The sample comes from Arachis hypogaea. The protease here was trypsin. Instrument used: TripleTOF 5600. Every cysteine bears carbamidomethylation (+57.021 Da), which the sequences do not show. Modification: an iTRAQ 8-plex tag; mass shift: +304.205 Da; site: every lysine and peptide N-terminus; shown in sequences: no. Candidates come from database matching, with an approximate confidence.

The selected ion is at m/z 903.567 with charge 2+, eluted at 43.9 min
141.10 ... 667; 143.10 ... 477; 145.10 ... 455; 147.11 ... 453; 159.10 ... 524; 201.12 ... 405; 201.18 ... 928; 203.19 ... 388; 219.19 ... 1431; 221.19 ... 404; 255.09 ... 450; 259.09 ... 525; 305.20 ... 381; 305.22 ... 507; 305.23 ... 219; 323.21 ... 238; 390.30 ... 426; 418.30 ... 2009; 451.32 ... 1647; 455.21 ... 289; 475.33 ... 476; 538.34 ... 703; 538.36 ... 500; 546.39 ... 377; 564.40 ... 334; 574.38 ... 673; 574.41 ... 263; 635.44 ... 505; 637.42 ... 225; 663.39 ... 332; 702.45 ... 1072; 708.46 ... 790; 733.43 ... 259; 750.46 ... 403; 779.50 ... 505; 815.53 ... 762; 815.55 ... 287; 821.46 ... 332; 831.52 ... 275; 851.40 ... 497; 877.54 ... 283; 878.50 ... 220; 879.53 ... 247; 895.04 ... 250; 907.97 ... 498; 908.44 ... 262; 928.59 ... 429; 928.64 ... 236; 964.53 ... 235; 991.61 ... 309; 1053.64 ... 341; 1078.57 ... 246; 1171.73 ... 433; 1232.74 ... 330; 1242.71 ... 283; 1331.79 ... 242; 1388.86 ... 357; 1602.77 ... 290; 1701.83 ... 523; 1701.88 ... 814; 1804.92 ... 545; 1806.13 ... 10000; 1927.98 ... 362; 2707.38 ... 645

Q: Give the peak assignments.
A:
  390.30 a1
  418.30 b1
  451.32 y1
  475.33 b2
  546.39 a3
  564.40 y2
  574.38 b3
  635.44 y3
  702.45 b4
  733.43 y4-NH3
  750.46 y4
  815.53 b5
  895.04 precursor-NH3++
  928.59 b6
  991.61 y6
  1232.74 y8
  1242.71 b9
  1388.86 y10
  1806.13 precursor

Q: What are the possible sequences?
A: IGVQIIQN[+0.9840]ALK (95%)